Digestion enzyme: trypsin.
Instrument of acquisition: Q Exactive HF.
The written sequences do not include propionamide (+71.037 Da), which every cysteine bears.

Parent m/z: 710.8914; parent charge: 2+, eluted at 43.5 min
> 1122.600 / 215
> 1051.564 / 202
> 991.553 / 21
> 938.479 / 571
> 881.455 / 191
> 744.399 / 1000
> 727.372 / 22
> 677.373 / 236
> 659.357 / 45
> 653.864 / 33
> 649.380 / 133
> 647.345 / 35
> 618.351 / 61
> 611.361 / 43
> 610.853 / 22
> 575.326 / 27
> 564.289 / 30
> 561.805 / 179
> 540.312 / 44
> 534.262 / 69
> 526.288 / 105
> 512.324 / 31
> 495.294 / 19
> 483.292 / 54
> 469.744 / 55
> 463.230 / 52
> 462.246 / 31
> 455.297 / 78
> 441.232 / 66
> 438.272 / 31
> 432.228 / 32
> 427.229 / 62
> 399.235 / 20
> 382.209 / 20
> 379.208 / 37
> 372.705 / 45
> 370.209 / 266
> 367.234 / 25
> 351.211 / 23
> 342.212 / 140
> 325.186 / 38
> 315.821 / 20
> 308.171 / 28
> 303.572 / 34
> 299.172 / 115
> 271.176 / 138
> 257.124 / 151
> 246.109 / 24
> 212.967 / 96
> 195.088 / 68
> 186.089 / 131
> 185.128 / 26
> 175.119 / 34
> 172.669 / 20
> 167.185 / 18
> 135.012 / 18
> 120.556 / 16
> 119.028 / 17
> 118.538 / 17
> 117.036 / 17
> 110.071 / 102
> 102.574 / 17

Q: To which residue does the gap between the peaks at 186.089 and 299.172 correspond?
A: The separation is 113.083, consistent with leucine or isoleucine (L/I) at residue mass 113.084.

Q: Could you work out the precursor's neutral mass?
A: M = (m/z − 1.00728) × 2 = 1419.768 Da.

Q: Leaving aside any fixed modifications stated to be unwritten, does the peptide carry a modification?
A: None.

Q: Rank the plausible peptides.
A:
1) GGAIALGHPLAGSGSR (high, 90%)

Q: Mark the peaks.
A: y8 at 744.399, y10 at 938.479, b5 at 370.209, b8 at 677.373, y12 at 1122.600, y11 at 1051.564, y9 at 881.455, y12^2 at 561.805, a5 at 342.212, a4 at 271.176, a8 at 649.380, b3 at 186.089, b4 at 299.172, y11^2 at 526.288, imm. H at 110.071, a6 at 455.297, y6 at 534.262, internal GH at 195.088, y9^2 at 441.232, y13^2 at 618.351, y10^2 at 469.744, b6 at 483.292, y5 at 463.230, b8-18 at 659.357, y8^2 at 372.705, b7 at 540.312, internal ALGH at 379.208, y7 at 647.345, y1 at 175.119, y14^2 at 653.864, y9-18^2 at 432.228, internal LGH at 308.171, internal AI at 185.128, y8-17 at 727.372

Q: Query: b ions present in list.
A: b3, b4, b5, b6, b7 and b8.

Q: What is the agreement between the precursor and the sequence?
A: Theoretical m/z 710.8864; mass error +7.0 ppm.